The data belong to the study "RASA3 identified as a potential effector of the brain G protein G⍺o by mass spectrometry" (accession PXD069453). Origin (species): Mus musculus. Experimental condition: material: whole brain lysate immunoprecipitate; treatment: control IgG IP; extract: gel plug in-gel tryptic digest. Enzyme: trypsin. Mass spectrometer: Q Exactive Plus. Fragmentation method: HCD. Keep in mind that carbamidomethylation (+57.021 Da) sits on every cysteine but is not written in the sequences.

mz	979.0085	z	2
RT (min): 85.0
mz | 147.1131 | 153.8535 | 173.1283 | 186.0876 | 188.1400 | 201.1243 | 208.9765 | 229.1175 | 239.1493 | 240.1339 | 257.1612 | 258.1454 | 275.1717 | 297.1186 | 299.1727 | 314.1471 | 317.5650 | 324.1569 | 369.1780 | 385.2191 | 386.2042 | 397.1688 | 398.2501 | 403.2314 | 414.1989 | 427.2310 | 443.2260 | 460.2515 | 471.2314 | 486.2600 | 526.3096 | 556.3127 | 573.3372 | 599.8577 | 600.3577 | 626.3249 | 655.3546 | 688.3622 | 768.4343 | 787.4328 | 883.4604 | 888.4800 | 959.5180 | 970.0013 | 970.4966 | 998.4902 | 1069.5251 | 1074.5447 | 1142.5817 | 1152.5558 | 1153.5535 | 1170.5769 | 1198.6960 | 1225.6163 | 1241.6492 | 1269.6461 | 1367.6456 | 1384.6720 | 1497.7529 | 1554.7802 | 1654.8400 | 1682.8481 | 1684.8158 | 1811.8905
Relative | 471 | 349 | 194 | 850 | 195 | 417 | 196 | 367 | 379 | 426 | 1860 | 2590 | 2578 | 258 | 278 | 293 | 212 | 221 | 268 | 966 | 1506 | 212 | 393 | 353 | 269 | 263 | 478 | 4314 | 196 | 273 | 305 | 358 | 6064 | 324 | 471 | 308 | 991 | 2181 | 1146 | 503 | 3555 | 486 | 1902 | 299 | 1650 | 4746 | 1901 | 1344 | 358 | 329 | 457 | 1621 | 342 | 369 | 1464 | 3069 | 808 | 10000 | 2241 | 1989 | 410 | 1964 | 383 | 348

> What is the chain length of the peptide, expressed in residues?
It contains 17 residues.

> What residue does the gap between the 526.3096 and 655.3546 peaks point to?
The gap is 129.0450, which matches glutamate (E), residue mass 129.0426.

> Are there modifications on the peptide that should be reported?
Modifications to report: none.

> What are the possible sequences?
RLQQELDDATVDLGQQK - 0.90

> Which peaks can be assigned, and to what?
y1 = 147.1131; y2 = 275.1717; y3 = 403.2314; y4 = 460.2515; y5 = 573.3372; y6 = 688.3622; y7 = 787.4328; y8 = 888.4800; y9 = 959.5180; y10 = 1074.5447; b3 = 398.2501; b4 = 526.3096; b5 = 655.3546; b6 = 768.4343; b7 = 883.4604; b8 = 998.4902; b9 = 1069.5251; b10 = 1170.5769; b11 = 1269.6461; b12 = 1384.6720; b13 = 1497.7529; b14 = 1554.7802; b15 = 1682.8481; y2-H2O = 257.1612; y2-NH3 = 258.1454; y3-H2O = 385.2191; y3-NH3 = 386.2042; y4-NH3 = 443.2260; y5-NH3 = 556.3127; b10-H2O = 1152.5558; b10-NH3 = 1153.5535; b11-H2O++ = 626.3249; b12-NH3 = 1367.6456; a10 = 1142.5817; a11 = 1241.6492; a15 = 1654.8400; p-H2O++ = 970.0013; p-NH3++ = 970.4966; internal TV-CO = 173.1283; internal GQ = 186.0876; internal TV = 201.1243; internal LD = 229.1175; internal LGQ = 299.1727; internal GQQ = 314.1471; internal DLGQ = 414.1989; internal LGQQ = 427.2310

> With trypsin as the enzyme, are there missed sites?
1, on the C-terminal side of R1.